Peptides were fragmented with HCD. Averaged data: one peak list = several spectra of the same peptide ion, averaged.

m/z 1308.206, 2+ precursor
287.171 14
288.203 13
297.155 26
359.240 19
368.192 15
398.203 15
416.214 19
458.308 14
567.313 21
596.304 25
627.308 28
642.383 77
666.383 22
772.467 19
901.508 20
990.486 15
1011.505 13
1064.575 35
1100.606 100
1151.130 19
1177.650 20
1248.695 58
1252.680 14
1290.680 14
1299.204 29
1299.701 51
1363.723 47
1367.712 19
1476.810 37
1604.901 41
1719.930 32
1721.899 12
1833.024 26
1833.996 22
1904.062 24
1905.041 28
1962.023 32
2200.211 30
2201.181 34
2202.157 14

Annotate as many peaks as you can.
288.20 (y2 +LR) | 359.24 (y3 +A) | 458.31 (y4 +V) | 772.47 (y7 +QSV) | 901.51 (y8 +E) | 1064.58 (y9 +Y) | 1177.65 (y10 +L) | 1248.70 (y11 +A) | 1363.72 (y12 +D) | 1476.81 (y13 +L) | 1604.90 (y14 +K) | 1719.93 (y15 +D) | 1833.02 (y16 +L) | 1904.06 (y17 +A) | 2200.21 (y20 +PAQ) | 1100.61 (y20²⁺) | 1151.13 (y21²⁺ +T) | 416.21 (b5) | 1011.51 (b11) | 1252.68 (b13 +KL) | 1367.71 (b14 +D) | 297.16 (b4-H2O) | 398.20 (b5-H2O) | 1299.20 (precursor-H2O²⁺) | 1299.70 (precursor-NH3²⁺) | 368.19 (internal PAQA) | 596.30 (internal PAQALD) | 1905.04 (y17+i) | 2201.18 (y20+i) | 2202.16 (y20+2i)

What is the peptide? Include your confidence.
GSGLTPAQALDKLDALYEQSVVALR [high]

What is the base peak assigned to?
That peak, m/z 1100.606, is y20²⁺: the last 20 residues (PAQALDKLDALYEQSVVALR), charge 2+.

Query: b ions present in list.
b5, b11, b13 and b14.